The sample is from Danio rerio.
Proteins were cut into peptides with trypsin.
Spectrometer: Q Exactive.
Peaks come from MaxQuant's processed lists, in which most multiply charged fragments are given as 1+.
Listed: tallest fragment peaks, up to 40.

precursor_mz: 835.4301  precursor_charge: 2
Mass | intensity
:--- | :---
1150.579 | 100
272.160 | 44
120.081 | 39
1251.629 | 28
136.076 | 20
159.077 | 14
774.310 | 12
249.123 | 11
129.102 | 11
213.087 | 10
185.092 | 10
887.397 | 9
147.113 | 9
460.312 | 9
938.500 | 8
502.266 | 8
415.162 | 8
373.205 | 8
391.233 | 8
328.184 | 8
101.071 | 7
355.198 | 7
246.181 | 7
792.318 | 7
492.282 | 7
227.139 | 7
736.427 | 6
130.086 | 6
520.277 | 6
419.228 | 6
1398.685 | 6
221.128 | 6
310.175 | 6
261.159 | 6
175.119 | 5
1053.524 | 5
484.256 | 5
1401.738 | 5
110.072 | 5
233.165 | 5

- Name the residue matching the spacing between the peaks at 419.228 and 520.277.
  The observed gap, 101.049, agrees with the residue mass of threonine (T), 101.048.

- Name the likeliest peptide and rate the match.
  * TGLFTPDMAFETIVK (prob. 99%)

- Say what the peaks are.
  m/z 120.08: immonium F
m/z 129.10: y1-18
m/z 130.09: y1-17
m/z 147.11: y1
m/z 159.08: b2
m/z 185.09: int PD-28
m/z 213.09: int PD
m/z 221.13: int FT-28
m/z 233.17: int LF-28
m/z 246.18: y2
m/z 249.12: int FT
m/z 261.16: int LF
m/z 272.16: b3
m/z 391.23: a4
m/z 415.16: int PDMA
m/z 419.23: b4
m/z 460.31: y4
m/z 492.28: a5
m/z 502.27: b5-18
m/z 520.28: b5
m/z 736.43: y6
m/z 938.50: y8
m/z 1053.52: y9
m/z 1150.58: y10
m/z 1251.63: y11
m/z 1398.69: y12

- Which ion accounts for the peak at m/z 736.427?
  Peak at m/z 736.427, assigned y6: the last 6 residues (FETIVK), charge 1+.

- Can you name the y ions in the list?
  y1, y2, y4, y6, y8, y9, y10, y11 and y12.